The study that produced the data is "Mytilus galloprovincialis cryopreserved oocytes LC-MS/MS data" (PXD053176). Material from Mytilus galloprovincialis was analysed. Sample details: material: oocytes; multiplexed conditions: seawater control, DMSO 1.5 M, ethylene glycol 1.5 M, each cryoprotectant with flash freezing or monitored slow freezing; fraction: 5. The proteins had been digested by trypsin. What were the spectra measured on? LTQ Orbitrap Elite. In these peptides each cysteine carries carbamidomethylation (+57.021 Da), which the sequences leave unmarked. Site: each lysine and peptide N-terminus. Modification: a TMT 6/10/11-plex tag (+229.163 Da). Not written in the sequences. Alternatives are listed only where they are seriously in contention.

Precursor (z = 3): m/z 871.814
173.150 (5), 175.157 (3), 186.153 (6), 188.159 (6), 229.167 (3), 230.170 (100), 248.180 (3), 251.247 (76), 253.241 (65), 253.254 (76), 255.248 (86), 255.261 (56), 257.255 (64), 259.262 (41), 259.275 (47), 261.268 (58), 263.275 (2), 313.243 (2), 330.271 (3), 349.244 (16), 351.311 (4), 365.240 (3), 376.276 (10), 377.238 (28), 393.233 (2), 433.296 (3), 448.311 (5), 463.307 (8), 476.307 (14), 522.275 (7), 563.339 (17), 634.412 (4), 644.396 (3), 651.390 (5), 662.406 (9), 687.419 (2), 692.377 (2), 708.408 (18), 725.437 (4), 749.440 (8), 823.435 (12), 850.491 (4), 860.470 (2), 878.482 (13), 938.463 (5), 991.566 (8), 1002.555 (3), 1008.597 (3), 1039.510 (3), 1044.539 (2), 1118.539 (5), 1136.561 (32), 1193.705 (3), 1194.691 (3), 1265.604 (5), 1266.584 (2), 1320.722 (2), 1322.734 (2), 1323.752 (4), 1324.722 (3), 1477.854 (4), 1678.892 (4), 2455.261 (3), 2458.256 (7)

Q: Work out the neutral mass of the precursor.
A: The neutral mass is 2612.420 Da, from (m/z − 1.00728) × 3.

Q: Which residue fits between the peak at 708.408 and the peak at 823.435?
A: The distance between the peaks is 115.027, which fits the residue mass of aspartate (D), 115.027.

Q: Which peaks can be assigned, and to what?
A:
376.28	y(1) +K
463.31	y(2) +S
651.39	y(4) +ST
708.41	y(5) +G
823.44	y(6) +D
938.46	y(7) +D
1039.51	y(8) +T
1136.56	y(9) +P
1265.60	y(10) +E
377.24	b(1) +F
476.31	b(2) +V
563.34	b(3) +S
662.41	b(4) +V
749.44	b(5) +S
878.48	b(6) +E
991.57	b(7) +L
1477.85	b(9) +KE
644.40	b(4)-H2O
860.47	b(6)-H2O
349.24	a(1)
448.31	a(2)
634.41	a(4)
850.49	a(6)
687.42	internal SELK
230.17	cleaved tag

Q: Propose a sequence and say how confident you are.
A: FVSVSELKEPTDDGSTSK
Confidence in the match: secure

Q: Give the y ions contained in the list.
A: y1, y2, y4, y5, y6, y7, y8, y9 and y10.

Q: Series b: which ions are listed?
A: b1, b2, b3, b4, b5, b6, b7 and b9.